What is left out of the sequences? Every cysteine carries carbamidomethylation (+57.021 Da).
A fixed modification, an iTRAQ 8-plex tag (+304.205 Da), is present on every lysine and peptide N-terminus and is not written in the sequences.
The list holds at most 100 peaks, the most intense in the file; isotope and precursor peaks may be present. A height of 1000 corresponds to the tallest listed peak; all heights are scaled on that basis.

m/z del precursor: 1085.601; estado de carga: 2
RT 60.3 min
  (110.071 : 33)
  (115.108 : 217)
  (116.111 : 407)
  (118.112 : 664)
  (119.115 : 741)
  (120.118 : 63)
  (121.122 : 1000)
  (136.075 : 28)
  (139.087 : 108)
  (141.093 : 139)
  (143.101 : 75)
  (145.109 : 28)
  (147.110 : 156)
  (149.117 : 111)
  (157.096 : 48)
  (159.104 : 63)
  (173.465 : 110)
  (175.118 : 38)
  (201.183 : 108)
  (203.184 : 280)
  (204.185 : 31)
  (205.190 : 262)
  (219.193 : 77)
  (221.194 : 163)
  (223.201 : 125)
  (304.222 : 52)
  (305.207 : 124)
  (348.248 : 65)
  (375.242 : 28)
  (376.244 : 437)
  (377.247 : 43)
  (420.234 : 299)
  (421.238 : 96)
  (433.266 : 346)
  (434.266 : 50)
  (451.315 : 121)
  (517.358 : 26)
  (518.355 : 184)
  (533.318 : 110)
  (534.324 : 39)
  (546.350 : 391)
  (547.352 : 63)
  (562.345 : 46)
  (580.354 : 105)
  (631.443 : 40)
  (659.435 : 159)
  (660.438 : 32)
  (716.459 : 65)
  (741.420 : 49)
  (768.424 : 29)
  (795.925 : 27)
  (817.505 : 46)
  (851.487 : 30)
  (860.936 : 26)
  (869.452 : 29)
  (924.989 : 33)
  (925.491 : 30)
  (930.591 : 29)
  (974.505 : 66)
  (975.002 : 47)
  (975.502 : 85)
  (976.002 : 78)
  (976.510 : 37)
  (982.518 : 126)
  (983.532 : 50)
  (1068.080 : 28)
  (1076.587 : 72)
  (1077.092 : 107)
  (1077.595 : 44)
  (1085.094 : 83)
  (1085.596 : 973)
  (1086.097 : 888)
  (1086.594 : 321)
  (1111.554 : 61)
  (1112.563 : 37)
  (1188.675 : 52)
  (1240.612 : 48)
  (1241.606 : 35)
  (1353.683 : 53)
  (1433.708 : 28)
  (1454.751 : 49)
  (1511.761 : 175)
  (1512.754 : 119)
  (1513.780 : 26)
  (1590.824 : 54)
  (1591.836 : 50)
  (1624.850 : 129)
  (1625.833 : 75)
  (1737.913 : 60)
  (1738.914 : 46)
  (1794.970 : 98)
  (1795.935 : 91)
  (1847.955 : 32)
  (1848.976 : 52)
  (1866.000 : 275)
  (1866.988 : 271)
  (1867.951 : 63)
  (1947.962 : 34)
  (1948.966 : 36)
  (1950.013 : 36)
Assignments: 451.32 is y1 | 580.35 is y2 | 851.49 is y4 | 982.52 is y5 | 1111.55 is y6 | 1240.61 is y7 | 1353.68 is y8 | 1454.75 is y9 | 1511.76 is y10 | 1624.85 is y11 | 1737.91 is y12 | 869.45 is y12^2 | 1794.97 is y13 | 376.24 is b1 | 433.27 is b2 | 546.35 is b3 | 659.44 is b4 | 716.46 is b5 | 817.51 is b6 | 930.59 is b7 | 1188.68 is b9 | 1590.82 is b12 | 795.93 is b12^2 | 562.35 is y2-H2O | 348.25 is a1 | 518.36 is a3 | 631.44 is a4 | 1076.59 is parent-H2O^2 | 1077.09 is parent-NH3^2 | 1085.60 is parent^2 | 115.11 is reporter ion | 116.11 is reporter ion | 118.11 is reporter ion | 119.12 is reporter ion | 120.12 is reporter ion | 121.12 is reporter ion | 377.25 is b1 iso1 | 434.27 is b2 iso1 | 547.35 is b3 iso1 | 660.44 is b4 iso1 | 1077.60 is parent-NH3^2 iso1 | 1086.10 is parent^2 iso1 | 1086.59 is parent^2 iso2 | 1112.56 is y6 iso1 | 1241.61 is y7 iso1 | 1512.75 is y10 iso1 | 1591.84 is b12 iso1 | 1738.91 is y12 iso1
ID: AGLLGTLEEMRDEK, 99%
Modifications: only the fixed ones; Elemental formula: C79[13C]14H160N24[15N]2O30S; Share of listed intensity explained: 67%; Cleavages seen: 12 of 13; Measured neutral mass: 2169.187 Da; Residues whose order the peaks leave open: R11-D12

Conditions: The sample comes from Sus scrofa domesticus. Protease used: trypsin. The peptide ions were fragmented by HCD; the mass spectrometer was Orbitrap Fusion.